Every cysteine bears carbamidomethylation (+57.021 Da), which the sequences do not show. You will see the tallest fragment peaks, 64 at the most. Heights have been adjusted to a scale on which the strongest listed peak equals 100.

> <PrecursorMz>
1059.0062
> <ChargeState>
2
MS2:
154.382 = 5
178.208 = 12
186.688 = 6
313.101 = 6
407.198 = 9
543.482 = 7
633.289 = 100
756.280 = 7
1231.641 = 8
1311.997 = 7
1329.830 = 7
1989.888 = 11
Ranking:
1. AENSNGEALIEGSVIPEMEK (weak, 60%)
Measured neutral mass: 2115.998 Da
Annotation: 633.29 [y5]; 407.20 [y3]; 1231.64 [y11]; 756.28 [b8-17]

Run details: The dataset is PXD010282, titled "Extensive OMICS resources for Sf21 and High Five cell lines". Species in the dataset: Spodoptera frugiperda and Trichoplusia ni. Proteolytic enzyme: trypsin. Fragment m/z values are singly charged equivalents where a charge could be assigned, and as recorded otherwise.